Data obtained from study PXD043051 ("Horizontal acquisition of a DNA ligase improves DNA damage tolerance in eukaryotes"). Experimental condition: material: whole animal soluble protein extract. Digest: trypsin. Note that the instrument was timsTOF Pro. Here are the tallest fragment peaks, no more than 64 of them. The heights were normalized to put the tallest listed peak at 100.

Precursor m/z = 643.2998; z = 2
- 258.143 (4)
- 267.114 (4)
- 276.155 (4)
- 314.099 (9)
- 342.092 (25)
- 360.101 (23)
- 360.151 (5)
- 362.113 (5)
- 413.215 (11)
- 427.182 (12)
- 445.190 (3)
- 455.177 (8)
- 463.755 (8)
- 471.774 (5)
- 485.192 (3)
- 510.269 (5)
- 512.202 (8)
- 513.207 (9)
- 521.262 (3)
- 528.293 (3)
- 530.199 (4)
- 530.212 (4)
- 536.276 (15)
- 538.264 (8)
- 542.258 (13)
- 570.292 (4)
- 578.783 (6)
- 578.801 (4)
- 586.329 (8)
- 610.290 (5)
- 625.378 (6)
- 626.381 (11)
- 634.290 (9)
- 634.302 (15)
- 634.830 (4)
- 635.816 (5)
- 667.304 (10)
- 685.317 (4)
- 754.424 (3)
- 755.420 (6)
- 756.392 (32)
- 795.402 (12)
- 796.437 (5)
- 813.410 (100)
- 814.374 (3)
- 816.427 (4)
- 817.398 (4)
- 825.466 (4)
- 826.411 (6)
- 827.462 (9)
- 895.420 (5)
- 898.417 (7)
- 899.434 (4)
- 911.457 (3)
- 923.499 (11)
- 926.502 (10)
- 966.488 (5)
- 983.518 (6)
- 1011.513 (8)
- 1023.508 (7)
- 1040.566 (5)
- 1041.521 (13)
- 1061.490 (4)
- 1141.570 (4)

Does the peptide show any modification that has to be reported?
No reportable modification.

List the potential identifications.
1) EDDLGLTEHEK | confident

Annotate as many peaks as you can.
276.155: y(2)
413.215: y(3)
542.258: y(4)
756.392: y(6)
813.410: y(7)
926.502: y(8)
463.755: y(8)++
1041.521: y(9)
521.262: y(9)++
578.783: y(10)++
360.101: b(3)
530.212: b(5)
258.143: y(2)-H2O
795.402: y(7)-H2O
1023.508: y(9)-H2O
342.092: b(3)-H2O
455.177: b(4)-H2O
512.202: b(5)-H2O
634.290: prec-H2O++